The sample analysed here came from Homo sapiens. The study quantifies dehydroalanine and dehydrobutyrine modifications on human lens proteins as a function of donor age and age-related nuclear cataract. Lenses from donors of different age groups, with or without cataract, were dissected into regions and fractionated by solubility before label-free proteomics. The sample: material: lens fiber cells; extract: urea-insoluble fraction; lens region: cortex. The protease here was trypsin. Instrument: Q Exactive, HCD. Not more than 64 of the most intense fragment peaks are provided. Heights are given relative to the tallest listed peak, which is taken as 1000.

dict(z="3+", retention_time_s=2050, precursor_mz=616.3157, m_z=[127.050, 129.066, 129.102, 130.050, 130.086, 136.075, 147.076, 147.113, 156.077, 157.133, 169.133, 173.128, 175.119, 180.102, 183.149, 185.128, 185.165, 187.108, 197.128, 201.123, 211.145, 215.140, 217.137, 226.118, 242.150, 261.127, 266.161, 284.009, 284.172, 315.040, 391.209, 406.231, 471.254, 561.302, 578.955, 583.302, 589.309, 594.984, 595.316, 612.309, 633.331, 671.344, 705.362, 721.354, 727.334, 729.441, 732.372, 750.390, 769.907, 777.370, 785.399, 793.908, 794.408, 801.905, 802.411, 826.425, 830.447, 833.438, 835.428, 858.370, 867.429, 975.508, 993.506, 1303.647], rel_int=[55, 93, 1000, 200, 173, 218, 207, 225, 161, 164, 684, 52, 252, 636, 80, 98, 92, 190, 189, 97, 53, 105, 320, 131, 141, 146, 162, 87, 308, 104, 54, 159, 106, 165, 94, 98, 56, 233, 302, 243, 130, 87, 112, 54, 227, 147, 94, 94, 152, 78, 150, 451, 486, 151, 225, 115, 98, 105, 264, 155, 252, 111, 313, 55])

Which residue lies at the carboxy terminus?
Lysine (K).

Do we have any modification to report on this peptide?
Yes, the peptide is modified: oxidation on M2.

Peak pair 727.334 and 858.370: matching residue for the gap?
Gap of 131.036 observed, consistent with residue mass 131.040 for methionine (M).

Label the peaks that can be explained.
147.113 = y(1), 284.172 = y(2), 612.309 = y(5), 727.334 = y(6), 858.370 = y(7), 750.390 = y(12)^2, 793.908 = y(13)^2, 867.429 = y(14)^2, 261.127 = b(2), 129.102 = y(1)-H2O, 130.086 = y(1)-NH3, 266.161 = y(2)-H2O, 785.399 = y(13)-NH3^2, 835.428 = y(14)-CH4SO^2, 197.128 = b(2)-CH4SO, 594.984 = parent-CH4SO^3, 391.209 = SFR internal, 595.316 = parent-CH4SO^3 13C, 794.408 = y(13)^2 13C

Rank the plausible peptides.
LM[Oxidation]SFRPIKMDAQEHK - 99%

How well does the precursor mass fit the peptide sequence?
The calculated m/z comes out at 616.3149, for an error of +1.2 ppm.

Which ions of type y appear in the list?
y1, y2, y5, y6, y7, y12, y13 and y14.